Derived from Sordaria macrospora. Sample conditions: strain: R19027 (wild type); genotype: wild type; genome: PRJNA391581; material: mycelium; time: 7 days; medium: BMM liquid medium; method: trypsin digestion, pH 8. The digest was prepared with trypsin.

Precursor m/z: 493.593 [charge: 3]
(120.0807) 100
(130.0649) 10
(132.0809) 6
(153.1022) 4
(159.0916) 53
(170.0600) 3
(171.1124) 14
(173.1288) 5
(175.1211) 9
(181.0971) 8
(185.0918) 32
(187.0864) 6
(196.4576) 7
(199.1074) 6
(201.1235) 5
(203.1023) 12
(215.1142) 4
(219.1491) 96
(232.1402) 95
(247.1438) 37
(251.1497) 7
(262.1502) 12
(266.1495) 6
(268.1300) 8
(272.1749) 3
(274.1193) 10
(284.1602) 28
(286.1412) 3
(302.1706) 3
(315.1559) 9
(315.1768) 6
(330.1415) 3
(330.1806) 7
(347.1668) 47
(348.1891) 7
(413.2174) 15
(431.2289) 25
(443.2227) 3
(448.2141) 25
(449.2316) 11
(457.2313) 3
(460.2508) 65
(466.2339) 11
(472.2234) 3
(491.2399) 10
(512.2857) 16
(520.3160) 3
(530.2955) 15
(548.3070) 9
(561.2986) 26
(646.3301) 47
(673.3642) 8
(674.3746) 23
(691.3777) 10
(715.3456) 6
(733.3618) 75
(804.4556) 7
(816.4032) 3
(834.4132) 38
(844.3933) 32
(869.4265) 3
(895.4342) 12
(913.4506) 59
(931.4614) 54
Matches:
#1 FVTTVPTSWLDGR [confident]
Chemical formula: C68H103N17O20 | Theoretical neutral mass: 1477.7565 Da | Bonds covered: 10 of 12 | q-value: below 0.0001 | Protein match: Peptidyl-prolyl cis-trans isomerase (SMACR_01404, A0A8S8ZUD7) | Precursor neutral mass: 1477.757 Da | Order taken from the database: F1-V2, T4-V5
Annotated peaks: 120.0807: imm F | 159.0916: imm W | 171.1124: internal PT-CO | 173.1288: internal VT-CO | 175.1211: y1 | 181.0971: internal PT-H2O | 185.0918: internal TT-H2O | 199.1074: internal PT | 201.1235: internal VT | 203.1023: internal TT | 215.1142: y2-NH3 | 219.1491: a2 | 232.1402: y2 | 247.1438: b2 | 268.1300: internal PTS-H2O | 274.1193: internal SW | 284.1602: internal VTT-H2O | 286.1412: internal PTS | 302.1706: internal VTT | 315.1559: y5-NH3(2+) | 330.1415: y3-NH3 | 330.1806: b3-H2O | 347.1668: y3 | 348.1891: b3 | 431.2289: b4-H2O | 443.2227: y4-NH3 | 457.2313: y8-H2O(2+) | 460.2508: y4 | 466.2339: y8(2+) | 520.3160: a5 | 530.2955: b5-H2O | 548.3070: b5 | 646.3301: y5 | 715.3456: y6-H2O | 733.3618: y6 | 816.4032: y7-H2O | 834.4132: y7 | 913.4506: y8-H2O | 931.4614: y8